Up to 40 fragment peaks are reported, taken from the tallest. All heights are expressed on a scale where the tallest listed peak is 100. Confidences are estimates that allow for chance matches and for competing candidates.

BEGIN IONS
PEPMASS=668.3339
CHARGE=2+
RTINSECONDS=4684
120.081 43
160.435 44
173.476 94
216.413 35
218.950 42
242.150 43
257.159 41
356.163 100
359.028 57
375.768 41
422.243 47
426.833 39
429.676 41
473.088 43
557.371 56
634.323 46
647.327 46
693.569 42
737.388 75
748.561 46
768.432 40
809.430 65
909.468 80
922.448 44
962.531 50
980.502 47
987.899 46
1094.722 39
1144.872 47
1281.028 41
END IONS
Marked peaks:
120.081: immonium F
257.159: y2-H2O+
356.163: b3+
422.243: y3+
737.388: y6+
909.468: y8+
980.502: y9+
First choice: [-17.0265]-QLMATAESVFQK
Confidence: very likely, 90%
Modifications: cyclisation to pyroglutamate on the N-terminus
Formula: C59H94N14O19S
Calculated monoisotopic mass: 1334.6540 Da
Bond coverage: 4 of 11
From protein: E3 ubiquitin-protein ligase RNF213 (Rnf213, E9Q555)
Protein positions: 1057-1068
Precursor neutral mass: 1334.653 Da

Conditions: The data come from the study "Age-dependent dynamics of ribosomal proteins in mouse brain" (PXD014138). Sample from Mus musculus. Ribosome-enriched fractions briefly run into 1D SDS gel, reduced (DTT), alkylated (iodoacetamide), in-gel trypsin digested; nano-LC on 500 mm x 75 µm C18 column (Ultimate 3000) with Orbitrap Fusion, DDA and DIA acquisition. Protease used: trypsin. Instrument = Orbitrap Fusion.